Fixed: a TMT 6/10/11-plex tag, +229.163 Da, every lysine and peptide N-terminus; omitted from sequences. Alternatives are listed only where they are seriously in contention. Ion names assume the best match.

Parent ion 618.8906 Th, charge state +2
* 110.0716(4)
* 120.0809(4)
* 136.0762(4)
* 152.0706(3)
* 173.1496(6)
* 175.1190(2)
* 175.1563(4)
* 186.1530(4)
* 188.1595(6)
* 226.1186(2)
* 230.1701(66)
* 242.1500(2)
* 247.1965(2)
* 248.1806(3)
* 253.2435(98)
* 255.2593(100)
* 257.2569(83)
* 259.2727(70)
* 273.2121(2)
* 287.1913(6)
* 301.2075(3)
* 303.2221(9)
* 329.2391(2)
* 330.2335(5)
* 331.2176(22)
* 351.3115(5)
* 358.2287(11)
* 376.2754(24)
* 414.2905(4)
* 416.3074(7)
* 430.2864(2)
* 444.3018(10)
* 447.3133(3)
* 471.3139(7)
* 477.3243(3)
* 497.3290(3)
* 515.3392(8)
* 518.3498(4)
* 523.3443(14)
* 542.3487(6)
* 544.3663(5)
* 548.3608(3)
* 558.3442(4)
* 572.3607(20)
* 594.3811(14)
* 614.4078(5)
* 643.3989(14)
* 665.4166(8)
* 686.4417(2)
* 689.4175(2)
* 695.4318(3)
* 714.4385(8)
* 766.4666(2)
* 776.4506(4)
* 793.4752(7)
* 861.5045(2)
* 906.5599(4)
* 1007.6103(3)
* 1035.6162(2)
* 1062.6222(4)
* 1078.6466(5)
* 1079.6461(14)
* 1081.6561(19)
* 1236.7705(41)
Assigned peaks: 120.0809 immonium F; 230.1701 intact tag; 330.2335 a1; 358.2287 b1; 376.2754 y1; 471.3139 b2; 477.3243 y2; 542.3487 b3; 548.3608 y3; 689.4175 b4; 695.4318 y4; 766.4666 y5; 861.5045 b6; 1236.7705 prec
Interpretation: QIAFATK (90%)
PTMs: only the fixed ones; Molecular formula: C52[13C]8H99N11[15N]2O14; Monoisotopic mass: 1235.7644 Da; Precursor mass error: +1.9 ppm; Bonds covered: 6 of 6; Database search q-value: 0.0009; Source protein: Carbamoyl phosphate synthase arginine-specific large chain, chloroplastic (KIW84_057661, A0A9D5AP59); Protein positions: 578-584; Order taken from the database: none

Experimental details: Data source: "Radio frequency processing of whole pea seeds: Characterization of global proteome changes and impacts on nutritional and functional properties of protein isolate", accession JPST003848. The sample is from Lathyrus oleraceus subsp. oleraceus. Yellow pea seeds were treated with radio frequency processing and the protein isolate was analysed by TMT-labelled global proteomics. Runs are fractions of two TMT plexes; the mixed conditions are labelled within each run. Conditions of this sample: material: seed protein isolate. Digest: trypsin. Recorded on Q Exactive.